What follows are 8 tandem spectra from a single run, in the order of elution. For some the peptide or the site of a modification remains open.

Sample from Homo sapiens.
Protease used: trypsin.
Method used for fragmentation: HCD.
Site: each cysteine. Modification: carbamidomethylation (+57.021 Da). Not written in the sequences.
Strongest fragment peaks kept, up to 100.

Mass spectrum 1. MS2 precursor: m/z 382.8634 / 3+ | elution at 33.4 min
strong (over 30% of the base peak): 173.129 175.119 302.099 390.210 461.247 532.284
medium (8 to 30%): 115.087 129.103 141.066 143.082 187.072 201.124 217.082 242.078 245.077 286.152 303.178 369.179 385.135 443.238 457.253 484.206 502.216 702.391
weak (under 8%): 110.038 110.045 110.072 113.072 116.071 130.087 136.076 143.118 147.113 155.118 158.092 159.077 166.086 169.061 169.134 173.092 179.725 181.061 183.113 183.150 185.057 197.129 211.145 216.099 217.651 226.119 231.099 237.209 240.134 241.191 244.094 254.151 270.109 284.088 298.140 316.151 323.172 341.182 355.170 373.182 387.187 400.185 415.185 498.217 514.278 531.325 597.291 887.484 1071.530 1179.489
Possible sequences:
  TVDQ[Deamidated]GIAASQR, probability 99%
Mods: deamidation on Q4
Precursor error: +0.6 ppm
Stretches of unproven order: T1-V2
Peaks accounted for:
115.087 → int(AA-CO)
141.066 → int(AS-H2O)
143.082 → int(AA)
158.092 → y1-NH3
159.077 → int(AS)
173.129 → a2
175.119 → y1
183.113 → b2-H2O
187.072 → int(Q[Deamidated]G)
201.124 → b2
216.099 → int(SQ)
217.082 → int(DQ[Deamidated]-CO)
245.077 → int(DQ[Deamidated])
286.152 → y2-NH3
298.140 → b3-H2O
302.099 → int(DQ[Deamidated]G)
303.178 → y2
316.151 → b3
373.182 → y3-NH3
390.210 → y3
415.185 → int(DQ[Deamidated]GI)
443.238 → y4-H2O
461.247 → y4
484.206 → b5-H2O
502.216 → b5
514.278 → y5-H2O
532.284 → y5
597.291 → b6-H2O
702.391 → y7

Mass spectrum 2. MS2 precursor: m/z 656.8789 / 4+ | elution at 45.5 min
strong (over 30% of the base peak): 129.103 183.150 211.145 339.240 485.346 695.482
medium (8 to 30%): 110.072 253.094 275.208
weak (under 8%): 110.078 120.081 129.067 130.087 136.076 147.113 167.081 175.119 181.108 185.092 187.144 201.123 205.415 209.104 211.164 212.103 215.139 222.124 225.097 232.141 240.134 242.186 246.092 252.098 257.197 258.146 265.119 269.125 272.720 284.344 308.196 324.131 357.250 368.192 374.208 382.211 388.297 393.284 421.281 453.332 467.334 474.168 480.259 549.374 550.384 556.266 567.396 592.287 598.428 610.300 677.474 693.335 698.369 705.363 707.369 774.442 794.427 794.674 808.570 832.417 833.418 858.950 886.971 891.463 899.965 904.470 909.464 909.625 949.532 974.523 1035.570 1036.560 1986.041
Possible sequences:
  EKTNHIQALAHSTVGQTLPIPLKK, probability 99%
Mods: none
Precursor error: +2.1 ppm
Stretches of unproven order: E1-K2, T3-H5, I6-L9, A10-G15
Peaks accounted for:
110.072 → imm H
129.103 → y1-H2O
130.087 → y1-NH3
147.113 → y1
181.108 → int(AH-CO)
183.150 → int(LP-CO)
187.144 → int(TL-CO)
201.123 → int(TV)
209.104 → int(AH)
211.145 → int(LP)
215.139 → int(TL)
225.097 → int(HS)
240.134 → b2-H2O
242.186 → int(LK)
257.197 → y2-H2O
258.146 → b2
275.208 → y2
308.196 → int(PIP)
339.240 → int(PLK)
388.297 → y3
421.281 → int(LPIP)
467.334 → y4-H2O
485.346 → y4
592.287 → b5-H2O
598.428 → y5
610.300 → b5
695.482 → y6
705.363 → b6-H2O
707.369 → b13-H2O++
794.427 → b15++
808.570 → y7
833.418 → b7-H2O
899.965 → b17-H2O++
904.470 → b8-H2O
909.625 → y8
1035.570 → b9

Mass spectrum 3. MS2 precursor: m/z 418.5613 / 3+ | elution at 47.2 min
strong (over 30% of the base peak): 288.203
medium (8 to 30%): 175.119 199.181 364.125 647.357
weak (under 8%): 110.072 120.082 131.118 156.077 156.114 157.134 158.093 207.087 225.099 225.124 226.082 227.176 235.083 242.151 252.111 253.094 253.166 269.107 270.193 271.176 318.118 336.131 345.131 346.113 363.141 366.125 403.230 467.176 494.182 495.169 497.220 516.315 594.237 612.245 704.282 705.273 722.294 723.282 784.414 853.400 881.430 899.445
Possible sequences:
  ILQN[Deamidated]HMLDLR, probability 90%
  ILQ[Deamidated]NHMLDLR, probability 5%
Mods: deamidation on N4
Precursor error: +1.8 ppm
Stretches of unproven order: none
Peaks accounted for (best match):
110.072 → imm H
158.093 → y1-NH3
175.119 → y1
199.181 → a2
225.099 → int(N[Deamidated]H-CO)
227.176 → b2
242.151 → int(LQ)
253.094 → int(N[Deamidated]H)
269.107 → int(HM)
270.193 → y2-H2O
271.176 → y2-NH3
288.203 → y2
403.230 → y3
497.220 → int(N[Deamidated]HML)
516.315 → y4
647.357 → y5
784.414 → y6
881.430 → y7-H2O
899.445 → y7

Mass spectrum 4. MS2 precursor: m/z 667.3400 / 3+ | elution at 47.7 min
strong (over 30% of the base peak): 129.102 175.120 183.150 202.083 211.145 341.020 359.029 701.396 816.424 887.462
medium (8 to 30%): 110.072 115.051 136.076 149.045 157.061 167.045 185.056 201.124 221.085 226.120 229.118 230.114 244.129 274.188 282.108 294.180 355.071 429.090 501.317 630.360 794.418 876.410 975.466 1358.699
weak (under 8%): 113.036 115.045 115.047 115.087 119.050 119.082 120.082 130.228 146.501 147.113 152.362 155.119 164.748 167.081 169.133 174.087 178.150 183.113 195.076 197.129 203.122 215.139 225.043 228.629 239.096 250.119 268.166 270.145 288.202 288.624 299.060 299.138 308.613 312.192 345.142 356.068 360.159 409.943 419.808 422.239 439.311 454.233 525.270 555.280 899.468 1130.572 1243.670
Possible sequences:
  SNPLTQDLDKADAENIVR as its M+1 isotope, probability 90%
Mods: none
Stretches of unproven order: S1-N2, L4-Q6, L8-K10, N15-I16
Peaks accounted for:
174.087 → a2
175.120 → y1
185.056 → b2-NH3
202.083 → b2
274.188 → y2
282.108 → b3-NH3
294.180 → int(PLT-H2O)
299.138 → b3
312.192 → int(PLT)
345.142 → int(TQD)
501.317 → y4
555.280 → int(PLTQD)
630.360 → y5
701.396 → y6
816.424 → y7
887.462 → y8
899.468 → y16++
1243.670 → y11
1358.699 → y12

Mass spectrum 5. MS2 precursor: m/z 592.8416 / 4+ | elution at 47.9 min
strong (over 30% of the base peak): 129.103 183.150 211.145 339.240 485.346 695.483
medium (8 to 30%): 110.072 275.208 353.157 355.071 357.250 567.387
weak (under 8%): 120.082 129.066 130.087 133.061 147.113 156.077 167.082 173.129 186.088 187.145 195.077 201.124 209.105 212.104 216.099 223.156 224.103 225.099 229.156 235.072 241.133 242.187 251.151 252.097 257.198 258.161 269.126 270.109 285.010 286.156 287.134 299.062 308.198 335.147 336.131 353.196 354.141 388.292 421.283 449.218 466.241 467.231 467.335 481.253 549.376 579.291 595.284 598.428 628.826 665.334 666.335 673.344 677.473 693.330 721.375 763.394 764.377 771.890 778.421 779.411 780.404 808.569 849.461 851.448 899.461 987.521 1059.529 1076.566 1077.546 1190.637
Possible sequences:
  TNHIQALAHSTVGQTLPIPLKK as its M+1 isotope, probability 40%
  TNHIQALAHSTVGQ[Deamidated]TLPIPLKK, probability 35%
  TNHIQ[Deamidated]ALAHSTVGQTLPIPLKK, probability 10%
Peaks accounted for (best match):
110.072 → imm H
129.103 → y1-H2O
130.087 → y1-NH3
147.113 → y1
173.129 → int(TV-CO)
183.150 → int(LP-CO)
186.088 → int(GQ)
201.124 → int(TV)
209.105 → int(AH)
211.145 → int(LP)
216.099 → b2
223.156 → int(HI-CO)
225.099 → int(HS)
242.187 → int(LK)
251.151 → int(HI)
257.198 → y2-H2O
269.126 → int(GQT-H2O)
275.208 → y2
287.134 → int(GQT)
308.198 → int(PIP)
335.147 → b3-H2O
336.131 → b3-NH3
339.240 → int(PLK)
353.157 → b3
388.292 → y3
421.283 → int(LPIP)
449.218 → b4-NH3
466.241 → b4
467.335 → y4-H2O
485.346 → y4
549.376 → int(PIPLK)
579.291 → b11-NH3++
598.428 → y5
628.826 → b12-NH3++
665.334 → b6
666.335 → b6 13C
695.483 → y6
771.890 → b15-NH3++
778.421 → b7
780.404 → b15++
808.569 → y7
849.461 → b8

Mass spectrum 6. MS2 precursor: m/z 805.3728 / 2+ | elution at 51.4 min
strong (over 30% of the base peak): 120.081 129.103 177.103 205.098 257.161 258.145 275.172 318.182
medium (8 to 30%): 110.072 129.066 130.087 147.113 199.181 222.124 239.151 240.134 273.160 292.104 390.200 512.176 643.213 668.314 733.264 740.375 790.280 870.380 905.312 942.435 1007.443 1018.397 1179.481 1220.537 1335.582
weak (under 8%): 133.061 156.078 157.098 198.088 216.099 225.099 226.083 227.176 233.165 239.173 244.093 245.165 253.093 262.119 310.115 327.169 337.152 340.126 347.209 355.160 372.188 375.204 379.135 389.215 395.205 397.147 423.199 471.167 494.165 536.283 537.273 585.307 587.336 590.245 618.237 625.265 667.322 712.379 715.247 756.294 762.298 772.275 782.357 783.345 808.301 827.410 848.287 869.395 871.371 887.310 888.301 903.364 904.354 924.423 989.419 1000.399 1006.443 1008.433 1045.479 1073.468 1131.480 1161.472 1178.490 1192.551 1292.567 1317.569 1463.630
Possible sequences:
  GFLIGDHSDMFN[Deamidated]QK, probability 99%
Mods: deamidation on N12
Precursor error: +4.2 ppm
Stretches of unproven order: G1-F2, G5-D6
Peaks accounted for:
110.072 → imm H
120.081 → imm F
129.103 → y1-H2O
130.087 → y1-NH3
147.113 → y1
177.103 → a2
199.181 → int(LI-CO)
205.098 → b2
216.099 → int(N[Deamidated]Q-CO)
225.099 → int(HS)
227.176 → int(LI)
244.093 → int(N[Deamidated]Q)
253.093 → int(DH)
257.161 → y2-H2O
258.145 → y2-NH3
275.172 → y2
310.115 → int(GDH)
318.182 → b3
340.126 → int(DHS)
372.188 → y3-H2O
390.200 → y3
397.147 → int(GDHS)
423.199 → int(IGDH)
471.167 → int(HSDM)
537.273 → y4
585.307 → b6-H2O
590.245 → y10++
668.314 → y5
712.379 → a7
740.375 → b7
783.345 → y6
827.410 → b8
870.380 → y7
924.423 → b9-H2O
942.435 → b9
989.419 → y8-H2O
1007.443 → y8
1045.479 → a10
1073.468 → b10
1161.472 → y10-H2O
1179.481 → y10
1192.551 → a11
1220.537 → b11
1292.567 → y11
1317.569 → b12-H2O
1335.582 → b12
1463.630 → b13

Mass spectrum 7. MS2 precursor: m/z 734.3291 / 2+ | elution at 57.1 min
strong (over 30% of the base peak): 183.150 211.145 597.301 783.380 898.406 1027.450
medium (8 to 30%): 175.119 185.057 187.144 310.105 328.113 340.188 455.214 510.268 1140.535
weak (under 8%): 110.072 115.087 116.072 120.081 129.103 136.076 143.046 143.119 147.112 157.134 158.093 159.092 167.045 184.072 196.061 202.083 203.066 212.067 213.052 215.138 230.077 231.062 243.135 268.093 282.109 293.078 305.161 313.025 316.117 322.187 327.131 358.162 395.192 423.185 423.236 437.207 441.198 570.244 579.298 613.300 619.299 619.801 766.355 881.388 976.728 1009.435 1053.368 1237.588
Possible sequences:
  N[Deamidated]DPIEDWSSTFR, probability 90%
Mods: deamidation on N1
Precursor error: +8.3 ppm
Stretches of unproven order: N1-D2
Peaks accounted for:
120.081 → imm F
158.093 → y1-NH3
159.092 → imm W
175.119 → y1
183.150 → int(PI-CO)
203.066 → a2
211.145 → int(PI)
213.052 → b2-H2O
215.138 → int(IE-CO)
231.062 → b2
243.135 → int(IE)
305.161 → y2-NH3
310.105 → b3-H2O
322.187 → y2
328.113 → b3
340.188 → int(PIE)
358.162 → int(IED)
423.185 → b4-H2O
423.236 → y3
441.198 → b4
455.214 → int(DPIE)
510.268 → y4
570.244 → b5
597.301 → y5
619.299 → y10++
619.801 → y10++ 13C
766.355 → y6-NH3
783.380 → y6
881.388 → y7-NH3
898.406 → y7
1009.435 → y8-H2O
1027.450 → y8
1140.535 → y9
1237.588 → y10

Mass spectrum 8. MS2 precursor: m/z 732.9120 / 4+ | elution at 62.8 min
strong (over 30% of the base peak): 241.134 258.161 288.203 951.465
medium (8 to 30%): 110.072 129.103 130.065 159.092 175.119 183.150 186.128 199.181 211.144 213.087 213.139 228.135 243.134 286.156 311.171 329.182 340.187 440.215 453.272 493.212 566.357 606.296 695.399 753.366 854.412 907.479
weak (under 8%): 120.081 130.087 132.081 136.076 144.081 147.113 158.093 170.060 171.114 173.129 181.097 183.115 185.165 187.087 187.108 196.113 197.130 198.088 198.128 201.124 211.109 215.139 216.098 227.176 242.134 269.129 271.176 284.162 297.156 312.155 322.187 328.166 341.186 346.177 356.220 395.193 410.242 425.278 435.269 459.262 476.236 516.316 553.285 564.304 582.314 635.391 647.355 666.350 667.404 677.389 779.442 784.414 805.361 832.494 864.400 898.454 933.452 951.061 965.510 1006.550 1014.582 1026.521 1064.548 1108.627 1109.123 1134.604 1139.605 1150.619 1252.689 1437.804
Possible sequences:
  WVLNTVSTGAHVLLGKILQNHMLDLR, probability 99%
Mods: none
Precursor error: +0.7 ppm
Stretches of unproven order: W1-V2, L3-V6, S7-T8, G9-V12, G15-K16, L23-D24
Peaks accounted for:
110.072 → imm H
158.093 → y1-NH3
159.092 → imm W
175.119 → y1
258.161 → a2
271.176 → y2-NH3
286.156 → b2
288.203 → y2
311.171 → int(LNT-H2O)
329.182 → int(LNT)
516.316 → y4
647.355 → y5
695.399 → b6-H2O
784.414 → y6
832.494 → y14++
898.454 → y7
1014.582 → y18++
1026.521 → y8
1108.627 → y20++
1109.123 → y20++ 13C
1139.605 → y9
1252.689 → y10
1437.804 → y12